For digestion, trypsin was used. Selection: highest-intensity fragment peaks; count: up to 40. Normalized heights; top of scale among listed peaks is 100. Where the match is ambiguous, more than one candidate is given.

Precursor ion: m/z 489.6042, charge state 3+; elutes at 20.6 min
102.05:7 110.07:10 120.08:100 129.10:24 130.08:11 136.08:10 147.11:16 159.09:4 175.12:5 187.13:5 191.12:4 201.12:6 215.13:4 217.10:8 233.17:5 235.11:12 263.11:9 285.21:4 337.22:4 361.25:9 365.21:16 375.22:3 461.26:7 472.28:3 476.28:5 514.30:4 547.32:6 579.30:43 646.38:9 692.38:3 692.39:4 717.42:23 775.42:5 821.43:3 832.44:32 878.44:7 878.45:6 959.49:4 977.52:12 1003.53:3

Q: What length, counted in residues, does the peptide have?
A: Length: 13 residues.

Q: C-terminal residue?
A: K, that is, lysine.

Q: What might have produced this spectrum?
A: RAHVDLEGLTLDK
Estimated probability: 0.99
Close rivals: none close

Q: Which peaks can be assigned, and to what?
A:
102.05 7 immonium E
110.07 10 immonium H
120.08 100 ?
129.10 24 ?
130.08 11 ?
136.08 10 ?
147.11 16 y1
159.09 4 ?
175.12 5 ?
187.13 5 ?
191.12 4 ?
201.12 6 ?
215.13 4 ?
217.10 8 ?
233.17 5 ?
235.11 12 ?
263.11 9 ?
285.21 4 ?
337.22 4 ?
361.25 9 ?
365.21 16 b3
375.22 3 y3
461.26 7 ?
472.28 3 ?
476.28 5 y4
514.30 4 ?
547.32 6 ?
579.30 43 b5
646.38 9 y6
692.38 3 b6
692.39 4 ?
717.42 23 ?
775.42 5 y7
821.43 3 b7
832.44 32 ?
878.44 7 ?
878.45 6 b8
959.49 4 ?
977.52 12 ?
1003.53 3 y9

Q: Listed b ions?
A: b3, b5, b6, b7 and b8.

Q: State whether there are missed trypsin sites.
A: Missed cleavage count: 1; located after R1.

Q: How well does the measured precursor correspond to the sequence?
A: By calculation the m/z is 489.6036, which means an error of +1.3 ppm.

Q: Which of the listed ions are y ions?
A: y1, y3, y4, y6, y7 and y9.